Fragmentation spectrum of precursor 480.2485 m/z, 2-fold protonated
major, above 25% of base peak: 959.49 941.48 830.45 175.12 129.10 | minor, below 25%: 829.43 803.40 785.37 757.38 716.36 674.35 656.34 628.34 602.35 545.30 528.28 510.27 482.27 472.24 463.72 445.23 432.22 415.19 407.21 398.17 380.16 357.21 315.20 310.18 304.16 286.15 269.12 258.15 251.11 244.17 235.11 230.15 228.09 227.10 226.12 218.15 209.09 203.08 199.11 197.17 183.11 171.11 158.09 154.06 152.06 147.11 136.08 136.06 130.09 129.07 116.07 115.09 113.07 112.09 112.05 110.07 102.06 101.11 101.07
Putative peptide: EREIQER (prob. 0.80); alternatively ERELQER (prob. 0.20)
Leucine and isoleucine cannot be told apart here.
Precursor neutral mass: 958.482 Da
Ions assigned for the leading candidate: y1+ = 175.12, y2+ = 304.16, y3+ = 432.22, y4+ = 545.30, y5+ = 674.35, y6+ = 830.45, b2+ = 286.15, b3+ = 415.19, b4+ = 528.28, b5+ = 656.34, b6+ = 785.37, y1-NH3+ = 158.09, y6-NH3++ = 407.21, b2-NH3+ = 269.12, b3-NH3+ = 398.17, b4-H2O+ = 510.27, a1+ = 102.06, a6+ = 757.38, precursor+ = 959.49, Q immonium = 101.07, R-NH3 immonium = 112.09

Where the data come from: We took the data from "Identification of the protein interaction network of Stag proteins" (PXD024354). The sample material stems from Homo sapiens. Recorded for this sample: strain: HCT116 RAD21-mAID-mClover OsTIR1; material: chromatin-bound protein immunoprecipitate. The proteins were cleaved with trypsin. Which instrument? Q Exactive. The peak lists were processed by MaxQuant, which moves fragments of known charge to their 1+ m/z.